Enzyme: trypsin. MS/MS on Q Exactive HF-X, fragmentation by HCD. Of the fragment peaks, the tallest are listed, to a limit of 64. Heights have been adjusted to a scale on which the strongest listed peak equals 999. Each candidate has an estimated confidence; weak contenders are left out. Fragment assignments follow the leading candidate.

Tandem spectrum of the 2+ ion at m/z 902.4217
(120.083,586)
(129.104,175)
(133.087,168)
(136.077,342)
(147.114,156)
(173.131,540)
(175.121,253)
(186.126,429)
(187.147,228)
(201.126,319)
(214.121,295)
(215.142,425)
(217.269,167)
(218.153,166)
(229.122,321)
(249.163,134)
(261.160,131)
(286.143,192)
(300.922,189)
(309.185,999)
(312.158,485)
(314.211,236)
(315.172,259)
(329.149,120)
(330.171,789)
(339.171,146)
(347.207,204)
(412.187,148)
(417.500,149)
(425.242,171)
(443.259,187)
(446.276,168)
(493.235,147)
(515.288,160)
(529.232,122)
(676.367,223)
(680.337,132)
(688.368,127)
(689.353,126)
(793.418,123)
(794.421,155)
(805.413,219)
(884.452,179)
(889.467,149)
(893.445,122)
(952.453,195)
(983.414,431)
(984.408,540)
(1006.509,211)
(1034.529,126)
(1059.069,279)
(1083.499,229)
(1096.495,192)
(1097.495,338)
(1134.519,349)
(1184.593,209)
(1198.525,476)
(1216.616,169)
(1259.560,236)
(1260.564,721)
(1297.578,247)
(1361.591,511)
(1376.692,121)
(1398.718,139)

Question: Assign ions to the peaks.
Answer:
* 175.121 = y1
* 347.207 = y3
* 446.276 = y4
* 676.367 = y6
* 805.413 = y7
* 952.453 = y8
* 1083.499 = y9
* 1198.525 = y10
* 1361.591 = y11
* 229.122 = b2
* 330.171 = b3
* 443.259 = b4
* 1134.519 = y10-CH4SO
* 312.158 = b3-H2O
* 425.242 = b4-H2O
* 201.126 = a2
* 493.235 = int. DTLY
* 136.077 = imm Y

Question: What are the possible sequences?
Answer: IDTLYDMM(ox)ETEVTAR (95%)

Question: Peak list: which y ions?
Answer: y1, y3, y4, y6, y7, y8, y9, y10 and y11.

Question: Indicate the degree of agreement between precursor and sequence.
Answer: The error is +12.3 ppm relative to the theoretical m/z of 902.4106.

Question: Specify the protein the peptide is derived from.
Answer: Septation ring formation regulator EzrA (ezrA, A0ABS7V274, Leuconostoc gelidum), residues 291 to 305; number of other genes with the same peptide: 1.